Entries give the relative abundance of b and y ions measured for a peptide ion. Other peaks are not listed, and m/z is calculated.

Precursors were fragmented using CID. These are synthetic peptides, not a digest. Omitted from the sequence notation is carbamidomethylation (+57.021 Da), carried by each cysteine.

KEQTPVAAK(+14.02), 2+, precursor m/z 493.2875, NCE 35
	mass 161.128; intensity 4; annotation y1
	mass 232.166; intensity 4; annotation y2
	mass 244.129; intensity 1; annotation b4^2
	mass 250.166; intensity 1; annotation y5^2
	mass 258.145; intensity 7; annotation b2
	mass 300.689; intensity 2; annotation y6^2
	mass 303.203; intensity 6; annotation y3
	mass 342.190; intensity 3; annotation b6^2
	mass 364.719; intensity 2; annotation y7^2
	mass 386.203; intensity 6; annotation b3
	mass 402.271; intensity 1; annotation y4
	mass 413.227; intensity 1; annotation b8^2
	mass 429.240; intensity 8; annotation y8^2
	mass 487.251; intensity 41; annotation b4
	mass 499.324; intensity 17; annotation y5
	mass 584.304; intensity 2; annotation b5
	mass 600.372; intensity 27; annotation y6
	mass 728.430; intensity 48; annotation y7
	mass 754.409; intensity 3; annotation b7
	mass 825.446; intensity 13; annotation b8
	mass 857.473; intensity 100; annotation y8

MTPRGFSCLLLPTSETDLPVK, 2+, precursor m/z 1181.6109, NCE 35
	mass 343.234; intensity 5; annotation y3
	mass 456.318; intensity 20; annotation y4
	mass 571.345; intensity 2; annotation y5
	mass 672.393; intensity 5; annotation y6
	mass 690.339; intensity 2; annotation b6
	mass 777.371; intensity 1; annotation b7
	mass 801.435; intensity 2; annotation y7
	mass 888.467; intensity 4; annotation y8
	mass 937.402; intensity 2; annotation b8
	mass 953.956; intensity 3; annotation b17^2
	mass 989.515; intensity 2; annotation y9
	mass 1010.498; intensity 3; annotation b18^2
	mass 1017.040; intensity 1; annotation y18^2
	mass 1050.486; intensity 8; annotation b9
	mass 1059.024; intensity 2; annotation b19^2
	mass 1065.567; intensity 18; annotation y19^2
	mass 1086.568; intensity 76; annotation y10
	mass 1108.558; intensity 4; annotation b20^2
	mass 1116.091; intensity 1; annotation y20^2
	mass 1163.570; intensity 30; annotation b10
	mass 1199.652; intensity 13; annotation y11
	mass 1276.654; intensity 100; annotation b11
	mass 1312.736; intensity 6; annotation y12
	mass 1373.707; intensity 2; annotation b12
	mass 1425.820; intensity 2; annotation y13
	mass 1474.755; intensity 3; annotation b13
	mass 1561.786; intensity 3; annotation b14
	mass 1585.851; intensity 2; annotation y14
	mass 1672.883; intensity 2; annotation y15
	mass 1690.829; intensity 7; annotation b15
	mass 1791.877; intensity 3; annotation b16
	mass 1876.973; intensity 3; annotation y17
	mass 1906.904; intensity 53; annotation b17

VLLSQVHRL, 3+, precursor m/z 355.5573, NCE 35
	mass 213.160; intensity 17; annotation b2
	mass 326.244; intensity 1; annotation b3
	mass 370.214; intensity 7; annotation y6^2
	mass 426.756; intensity 100; annotation y7^2
	mass 483.298; intensity 16; annotation y8^2